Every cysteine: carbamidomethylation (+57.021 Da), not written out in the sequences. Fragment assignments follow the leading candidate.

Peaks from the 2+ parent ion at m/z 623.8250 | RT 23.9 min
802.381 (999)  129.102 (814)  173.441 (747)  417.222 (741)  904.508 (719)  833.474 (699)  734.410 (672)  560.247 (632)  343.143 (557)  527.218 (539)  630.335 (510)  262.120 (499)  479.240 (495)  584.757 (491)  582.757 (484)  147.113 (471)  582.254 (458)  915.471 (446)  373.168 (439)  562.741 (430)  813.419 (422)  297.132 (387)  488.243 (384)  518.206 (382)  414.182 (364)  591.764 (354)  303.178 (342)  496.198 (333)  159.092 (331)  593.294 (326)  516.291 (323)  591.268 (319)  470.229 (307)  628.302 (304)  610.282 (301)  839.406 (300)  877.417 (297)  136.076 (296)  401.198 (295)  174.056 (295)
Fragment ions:
  147.11 y1 +K
  734.41 y7
  833.47 y8 +V
  904.51 y9 +A
  343.14 b2 +[+42.0106]-NW
  414.18 b3 +A
  129.10 y1-H2O
  159.09 imm. W
Top hit: [+42.0106]-NWAVTAESKAK
How sure: 30%
Observed mass: 1245.635 Da

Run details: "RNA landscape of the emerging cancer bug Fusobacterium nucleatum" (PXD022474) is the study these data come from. Sample species: Fusobacterium nucleatum subsp. nucleatum ATCC 23726. Recorded for this sample: strain: ATCC 23726. Peptides were produced with trypsin as the protease. Mass spectrometer Orbitrap Fusion, fragmentation HCD.